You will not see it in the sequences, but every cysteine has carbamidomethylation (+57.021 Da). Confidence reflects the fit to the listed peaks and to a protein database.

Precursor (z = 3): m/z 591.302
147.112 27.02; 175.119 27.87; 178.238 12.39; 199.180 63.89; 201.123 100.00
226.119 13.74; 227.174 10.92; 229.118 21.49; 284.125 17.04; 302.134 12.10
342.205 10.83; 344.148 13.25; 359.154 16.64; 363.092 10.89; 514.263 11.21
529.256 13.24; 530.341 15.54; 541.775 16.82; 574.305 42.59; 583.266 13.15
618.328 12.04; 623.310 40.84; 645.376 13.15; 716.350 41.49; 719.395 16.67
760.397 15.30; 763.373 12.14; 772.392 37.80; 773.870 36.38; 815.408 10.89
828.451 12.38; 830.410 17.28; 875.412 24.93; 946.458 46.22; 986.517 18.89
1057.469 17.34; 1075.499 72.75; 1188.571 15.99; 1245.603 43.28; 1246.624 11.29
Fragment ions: 147.11: y1, 514.26: y4, 716.35: y6, 815.41: y7, 772.39: y13^2+, 229.12: b2, 344.15: b3, 828.45: b7, 763.37: y13-H2O^2+, 201.12: a2
Peptide: DLDDLKKEVAMTEHK, very high
Modified residues: none
Monoisotopic mass: 1770.8822 Da
Bond coverage: 7 of 14
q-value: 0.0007
From protein: Sodium/potassium-transporting ATPase subunit alpha-3 (Atp1a3, Q6PIC6)
Location: 21-35
Order taken from the database: D1-L2, D4-K7, A10-M11, T12-H14

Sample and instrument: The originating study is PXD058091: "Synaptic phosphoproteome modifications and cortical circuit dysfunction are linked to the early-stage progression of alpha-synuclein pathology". Organism(s): Mus musculus. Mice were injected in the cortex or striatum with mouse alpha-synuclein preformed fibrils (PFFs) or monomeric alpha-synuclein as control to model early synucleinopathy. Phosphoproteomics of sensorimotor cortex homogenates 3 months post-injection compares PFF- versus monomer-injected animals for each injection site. Recorded for this sample: strain: C57; material: sensorimotor cortex homogenate; treatment: monomeric alpha-synuclein (control); time: 3 months post-injection; extract: phosphopeptide enrichment (PolyMAC). Protein digestion was performed with trypsin. Fragmentation was carried out by HCD, with Orbitrap Fusion Lumos as the instrument.